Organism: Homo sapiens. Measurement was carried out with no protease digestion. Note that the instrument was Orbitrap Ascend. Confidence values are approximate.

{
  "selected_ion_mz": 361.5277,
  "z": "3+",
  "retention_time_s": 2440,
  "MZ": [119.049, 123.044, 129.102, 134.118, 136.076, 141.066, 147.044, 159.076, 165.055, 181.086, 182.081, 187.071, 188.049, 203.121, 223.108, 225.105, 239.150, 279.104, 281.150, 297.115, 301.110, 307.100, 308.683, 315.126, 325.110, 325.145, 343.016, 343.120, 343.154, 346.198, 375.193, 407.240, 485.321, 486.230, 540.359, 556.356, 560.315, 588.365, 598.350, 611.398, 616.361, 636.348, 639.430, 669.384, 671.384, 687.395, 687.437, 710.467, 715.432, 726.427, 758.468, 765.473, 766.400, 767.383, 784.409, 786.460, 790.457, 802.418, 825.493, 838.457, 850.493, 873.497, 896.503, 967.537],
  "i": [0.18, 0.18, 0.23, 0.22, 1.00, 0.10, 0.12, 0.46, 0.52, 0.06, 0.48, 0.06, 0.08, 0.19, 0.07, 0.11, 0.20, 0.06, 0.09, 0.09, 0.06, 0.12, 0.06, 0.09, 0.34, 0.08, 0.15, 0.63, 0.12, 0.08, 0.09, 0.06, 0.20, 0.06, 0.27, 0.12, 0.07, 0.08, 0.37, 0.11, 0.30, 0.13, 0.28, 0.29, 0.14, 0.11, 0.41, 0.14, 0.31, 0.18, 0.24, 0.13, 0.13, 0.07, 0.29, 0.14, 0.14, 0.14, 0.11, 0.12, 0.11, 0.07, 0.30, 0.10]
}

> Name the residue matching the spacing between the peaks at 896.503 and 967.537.
Subtraction gives 71.034, which matches the residue mass of alanine (A) (71.037).

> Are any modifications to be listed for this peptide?
The answer is no.

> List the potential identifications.
DAVRTKMVY
Assignment confidence: 98%

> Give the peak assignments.
136.076: imm(Y) | 159.076: a2 | 182.081: y1 | 187.071: b2 | 281.150: y2 | 485.321: internal-VRTK | 671.384: b6 | 784.409: b7-H2O | 802.418: b7 | 896.503: y7 | 967.537: y8

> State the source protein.
Eukaryotic translation initiation factor 3 subunit M (EIF3M, Q7L2H7), residues 314 to 322.

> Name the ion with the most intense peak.
At m/z 136.076 the ion is imm(Y), which denotes the immonium ion of tyrosine.

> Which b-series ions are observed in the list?
b2, b6 and b7.